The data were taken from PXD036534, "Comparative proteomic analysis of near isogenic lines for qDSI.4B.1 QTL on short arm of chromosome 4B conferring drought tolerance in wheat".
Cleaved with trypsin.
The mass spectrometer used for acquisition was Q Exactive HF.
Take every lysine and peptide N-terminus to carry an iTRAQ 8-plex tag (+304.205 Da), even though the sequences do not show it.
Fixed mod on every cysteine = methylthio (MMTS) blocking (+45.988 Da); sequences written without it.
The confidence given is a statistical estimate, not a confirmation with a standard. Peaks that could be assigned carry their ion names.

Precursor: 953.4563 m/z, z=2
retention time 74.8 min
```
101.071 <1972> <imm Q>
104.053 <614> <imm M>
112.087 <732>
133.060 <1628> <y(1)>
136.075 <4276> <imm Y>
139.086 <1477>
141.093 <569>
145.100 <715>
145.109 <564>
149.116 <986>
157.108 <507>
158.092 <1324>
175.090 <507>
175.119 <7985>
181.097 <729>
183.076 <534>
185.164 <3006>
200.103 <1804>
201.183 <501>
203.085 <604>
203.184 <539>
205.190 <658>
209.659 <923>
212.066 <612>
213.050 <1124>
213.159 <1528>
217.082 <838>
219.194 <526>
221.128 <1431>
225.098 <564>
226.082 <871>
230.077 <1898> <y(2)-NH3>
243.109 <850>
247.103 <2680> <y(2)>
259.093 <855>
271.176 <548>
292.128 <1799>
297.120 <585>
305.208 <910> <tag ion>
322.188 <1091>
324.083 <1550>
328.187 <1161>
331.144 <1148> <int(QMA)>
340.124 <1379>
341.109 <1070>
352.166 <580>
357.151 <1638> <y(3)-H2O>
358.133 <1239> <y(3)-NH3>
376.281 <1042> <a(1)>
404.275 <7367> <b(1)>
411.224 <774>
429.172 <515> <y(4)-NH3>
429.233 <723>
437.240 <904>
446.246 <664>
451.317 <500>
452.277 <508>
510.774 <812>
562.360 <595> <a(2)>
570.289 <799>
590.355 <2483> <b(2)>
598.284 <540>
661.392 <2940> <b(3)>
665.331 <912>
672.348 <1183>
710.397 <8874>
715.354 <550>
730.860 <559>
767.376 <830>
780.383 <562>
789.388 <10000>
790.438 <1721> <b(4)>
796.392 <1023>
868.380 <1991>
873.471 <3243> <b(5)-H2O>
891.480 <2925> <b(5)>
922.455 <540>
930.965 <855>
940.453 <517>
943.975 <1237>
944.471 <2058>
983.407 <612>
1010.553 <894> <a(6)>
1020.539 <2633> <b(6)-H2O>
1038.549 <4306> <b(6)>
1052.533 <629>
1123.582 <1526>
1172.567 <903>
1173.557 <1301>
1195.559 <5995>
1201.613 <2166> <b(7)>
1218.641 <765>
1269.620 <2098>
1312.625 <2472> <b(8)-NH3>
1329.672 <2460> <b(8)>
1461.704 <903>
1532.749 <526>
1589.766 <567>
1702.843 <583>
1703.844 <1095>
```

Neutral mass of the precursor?
Computed: 1904.898 Da. Method: (m/z − 1.00728) × 2.

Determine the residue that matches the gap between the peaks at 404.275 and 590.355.
Gap of 186.080 observed, consistent with residue mass 186.079 for tryptophan (W).

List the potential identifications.
  VWAETFYQMAQNN 99%

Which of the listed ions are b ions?
b1, b2, b3, b4, b5, b6, b7 and b8.

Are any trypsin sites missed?
None.

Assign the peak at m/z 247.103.
Peak at m/z 247.103, assigned y(2): the last 2 residues (NN), charge 1+.

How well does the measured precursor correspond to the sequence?
Error in ppm: -2.8 (calculated m/z 953.4590).